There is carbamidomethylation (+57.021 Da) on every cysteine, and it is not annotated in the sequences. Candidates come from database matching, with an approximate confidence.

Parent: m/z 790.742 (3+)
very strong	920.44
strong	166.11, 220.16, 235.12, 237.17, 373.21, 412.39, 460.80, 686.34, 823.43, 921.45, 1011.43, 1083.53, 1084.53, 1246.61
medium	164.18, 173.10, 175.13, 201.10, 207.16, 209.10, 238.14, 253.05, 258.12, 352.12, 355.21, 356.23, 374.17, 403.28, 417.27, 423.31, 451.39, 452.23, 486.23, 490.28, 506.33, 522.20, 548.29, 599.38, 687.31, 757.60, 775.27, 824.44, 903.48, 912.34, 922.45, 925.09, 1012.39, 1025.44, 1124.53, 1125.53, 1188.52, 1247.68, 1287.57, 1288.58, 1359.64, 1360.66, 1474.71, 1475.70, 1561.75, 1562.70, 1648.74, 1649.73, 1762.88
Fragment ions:
  175.13 y1
  373.21 y3
  486.23 y4
  599.38 y5
  686.34 y6
  823.43 y7
  412.39 y7^2
  920.44 y8
  460.80 y8^2
  1083.53 y9
  1246.61 y10
  1359.64 y11
  1474.71 y12
  1561.75 y13
  1648.74 y14
  925.09 y16^2
  237.17 b2
  352.12 b3
  522.20 b5
  1011.43 b10
  506.33 b10^2
  1124.53 b11
  1287.57 b12
  258.12 y2-18
  355.21 y3-18
  903.48 y8-17
  209.10 a2
  374.17 y3 iso1
  687.31 y6 iso1
  824.44 y7 iso1
  921.45 y8 iso1
  1012.39 b10 iso1
  1084.53 y9 iso1
  1125.53 b11 iso1
  1247.68 y10 iso1
  1288.58 b12 iso1
  1360.66 y11 iso1
  1475.70 y12 iso1
  1562.70 y13 iso1
  1649.73 y14 iso1
Interpretation: VHN[+0.9840]GISLSSDLYYPHSIIPTR (firm, 99%)
Modifications: deamidation on N3
Elemental formula: C107H164N28O33
Monoisotopic mass: 2369.2016 Da
Intensity explained: 76%
Observed mass: 2369.204 Da

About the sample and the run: Species: Plasmodium berghei anka. Experimental condition: strain: ANKA; extract: anti-HA co-immunoprecipitation. Fragment masses are of low resolution, good to about 0.5 m/z.